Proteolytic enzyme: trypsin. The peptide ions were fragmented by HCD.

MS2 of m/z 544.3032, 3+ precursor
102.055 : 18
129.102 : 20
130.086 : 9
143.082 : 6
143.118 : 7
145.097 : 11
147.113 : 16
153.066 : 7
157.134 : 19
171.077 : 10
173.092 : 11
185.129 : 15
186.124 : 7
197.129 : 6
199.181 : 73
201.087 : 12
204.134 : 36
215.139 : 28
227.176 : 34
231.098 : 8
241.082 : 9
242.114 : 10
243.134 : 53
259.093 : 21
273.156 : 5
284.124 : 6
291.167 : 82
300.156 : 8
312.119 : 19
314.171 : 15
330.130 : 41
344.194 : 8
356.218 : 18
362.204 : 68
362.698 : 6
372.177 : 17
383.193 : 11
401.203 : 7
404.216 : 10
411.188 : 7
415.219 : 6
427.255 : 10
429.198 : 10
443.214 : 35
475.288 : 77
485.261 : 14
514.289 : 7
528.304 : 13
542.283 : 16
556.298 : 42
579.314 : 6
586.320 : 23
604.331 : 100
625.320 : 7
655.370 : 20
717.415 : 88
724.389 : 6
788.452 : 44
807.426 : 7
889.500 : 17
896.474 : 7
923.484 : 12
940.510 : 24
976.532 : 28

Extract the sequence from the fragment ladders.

The precursor sits at m/z 544.3032 with charge 3+, so the neutral mass is 1629.888 Da.

y ladder as read from the C-terminus, with water plus a proton (19.018) as the base:
y1 147.113: +128.095 = K
y2 204.134: +57.021 = G
y3 291.167: +87.033 = S
y4 362.204: +71.037 = A
y5 475.288: +113.084 = L/I
y6 604.331: +129.043 = E
y7 717.415: +113.084 = L/I
y8 788.452: +71.037 = A
y9 889.500: +101.048 = T
y10 976.532: +87.032 = S
Step from the final y ion to the whole peptide (MH+): 654.36 = an unresolved gap

With a proton (1.007) as the starting point, the b ladder from the N-terminus reads:
b2 227.176: +226.169 = a mass that would fit L/I + L/I
b3 356.218: +129.042 = E
b4 485.261: +129.043 = E
b5 556.298: +71.037 = A
b6 655.370: +99.072 = V

Sequence with mass gaps: (226.169 Da)EEAVSTALELASGK. Any L could be I.

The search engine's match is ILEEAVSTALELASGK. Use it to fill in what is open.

226.169 = IL (calculated 226.168)
Its calculated mass is 1629.883 Da, and the precursor gives 1629.888.

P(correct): 99%
Peak annotations:
y1 147.113
y2 204.134
y3 291.167
y4 362.204
y5 475.288
y6 604.331
y7 717.415
y8 788.452
y9 889.500
y10 976.532
b2 227.176
b3 356.218
b4 485.261
b5 556.298
b6 655.370
y1-H2O 129.102
y1-NH3 130.086
y2-H2O 186.124
y3-H2O 273.156
y4-H2O 344.194
y4-NH3 2+ 173.092
y6-H2O 586.320
b7-H2O 724.389
b9-H2O 896.474
a2 199.181
a5 528.304
int AL-CO 157.134
int AL 185.129
int EA 201.087
int LE-CO 215.139
int EE-CO 231.098
int EE-H2O 241.082
int LE 243.134
int EE 259.093
int EAV 300.156
int EEA-H2O 312.119
int ALE 314.171
int EEA 330.130
int LEE 372.177
int ELAS 401.203
int TALE 415.219
int ALEL 427.255
int EEAV 429.198
int LEEA 443.214
E immonium 102.055